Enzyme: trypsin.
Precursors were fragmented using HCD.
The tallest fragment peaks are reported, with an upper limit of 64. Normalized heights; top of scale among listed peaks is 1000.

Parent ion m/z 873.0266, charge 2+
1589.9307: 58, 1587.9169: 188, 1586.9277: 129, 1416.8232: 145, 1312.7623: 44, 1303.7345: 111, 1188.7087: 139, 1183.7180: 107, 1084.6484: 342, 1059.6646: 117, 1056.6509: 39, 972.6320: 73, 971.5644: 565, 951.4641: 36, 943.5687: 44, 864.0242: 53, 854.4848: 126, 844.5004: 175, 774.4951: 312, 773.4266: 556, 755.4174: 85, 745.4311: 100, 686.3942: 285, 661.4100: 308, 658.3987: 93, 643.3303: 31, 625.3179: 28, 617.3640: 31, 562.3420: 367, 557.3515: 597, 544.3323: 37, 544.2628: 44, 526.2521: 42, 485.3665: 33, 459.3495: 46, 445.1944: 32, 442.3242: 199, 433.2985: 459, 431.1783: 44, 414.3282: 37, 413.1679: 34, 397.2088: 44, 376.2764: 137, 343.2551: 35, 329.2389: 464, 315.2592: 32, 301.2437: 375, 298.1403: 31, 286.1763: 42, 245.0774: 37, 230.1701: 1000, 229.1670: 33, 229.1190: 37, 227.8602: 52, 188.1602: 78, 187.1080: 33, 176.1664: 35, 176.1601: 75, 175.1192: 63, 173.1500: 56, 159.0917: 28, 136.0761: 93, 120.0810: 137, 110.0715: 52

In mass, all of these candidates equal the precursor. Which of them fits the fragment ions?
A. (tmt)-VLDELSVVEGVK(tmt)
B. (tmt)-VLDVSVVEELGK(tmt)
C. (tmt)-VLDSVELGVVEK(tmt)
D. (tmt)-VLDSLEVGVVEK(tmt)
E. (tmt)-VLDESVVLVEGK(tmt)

The answer is E, (tmt)-VLDESVVLVEGK(tmt). Compare the matched b and y ions: 11 for A, 9 for B, 7 for C, 7 for D and 19 for E.

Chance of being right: 99%
Identified fragments: 187.1080 (SV internal), 229.1190 (LD internal), 230.1701 (cleaved tag), 245.0774 (DE internal), 286.1763 (SVV internal), 301.2437 (a1), 329.2389 (b1), 376.2764 (y1), 414.3282 (a2), 431.1783 (DESV internal), 433.2985 (y2), 442.3242 (b2), 445.1944 (LDES internal), 544.3323 (y3-H2O), 557.3515 (b3), 562.3420 (y3), 658.3987 (a4), 661.4100 (y4), 686.3942 (b4), 745.4311 (a5), 755.4174 (b5-H2O), 773.4266 (b5), 774.4951 (y5), 854.4848 (b6-H2O), 864.0242 (precursor-H2O²⁺), 943.5687 (a7), 971.5644 (b7), 972.6320 (y7), 1056.6509 (a8), 1059.6646 (y8), 1084.6484 (b8), 1183.7180 (b9), 1188.7087 (y9), 1303.7345 (y10), 1312.7623 (b10), 1416.8232 (y11)